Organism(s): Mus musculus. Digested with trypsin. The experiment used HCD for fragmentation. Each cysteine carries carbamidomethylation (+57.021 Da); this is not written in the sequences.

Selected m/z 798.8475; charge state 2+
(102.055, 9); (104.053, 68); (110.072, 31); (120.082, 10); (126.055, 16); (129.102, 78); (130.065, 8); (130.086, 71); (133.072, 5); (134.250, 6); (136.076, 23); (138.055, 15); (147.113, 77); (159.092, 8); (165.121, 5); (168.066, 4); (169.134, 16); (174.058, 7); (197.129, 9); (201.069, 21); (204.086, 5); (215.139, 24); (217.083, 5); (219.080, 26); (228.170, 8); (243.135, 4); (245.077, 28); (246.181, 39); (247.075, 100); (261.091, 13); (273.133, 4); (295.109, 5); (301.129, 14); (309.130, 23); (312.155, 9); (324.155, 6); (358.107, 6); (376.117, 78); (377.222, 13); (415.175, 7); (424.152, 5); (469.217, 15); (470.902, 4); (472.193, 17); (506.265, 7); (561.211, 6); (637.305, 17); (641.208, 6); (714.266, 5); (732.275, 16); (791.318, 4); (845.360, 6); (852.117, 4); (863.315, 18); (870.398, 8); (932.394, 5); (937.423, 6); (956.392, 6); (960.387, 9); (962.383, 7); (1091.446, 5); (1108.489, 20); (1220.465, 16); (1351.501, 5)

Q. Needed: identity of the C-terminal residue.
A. K, that is, lysine.

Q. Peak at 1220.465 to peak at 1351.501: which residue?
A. The residue mass of methionine (M) is 131.040, which matches the gap of 131.036.

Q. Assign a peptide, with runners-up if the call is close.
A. MDEIGNHYMEMVK [99%]

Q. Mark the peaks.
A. 102.055 [imm E] | 104.053 [imm M] | 110.072 [imm H] | 129.102 [y1-H2O] | 130.086 [y1-NH3] | 136.076 [imm Y] | 147.113 [y1] | 215.139 [internal EI-CO] | 217.083 [internal DE-CO] | 219.080 [a2] | 228.170 [y2-H2O] | 243.135 [internal EI] | 245.077 [internal DE] | 246.181 [y2] | 247.075 [b2] | 261.091 [internal ME] | 273.133 [internal HY-CO] | 295.109 [internal YM] | 301.129 [internal HY] | 309.130 [internal GNH] | 358.107 [b3-H2O] | 376.117 [b3] | 377.222 [y3] | 415.175 [internal NHY] | 424.152 [internal YME] | 469.217 [y7^2+] | 472.193 [internal GNHY] | 506.265 [y4] | 561.211 [internal HYME] | 637.305 [y5] | 932.394 [a8] | 937.423 [y7] | 960.387 [b8] | 1108.489 [y9] | 1220.465 [b10] | 1351.501 [b11]

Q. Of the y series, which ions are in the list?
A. y1, y2, y3, y4, y5, y7 and y9.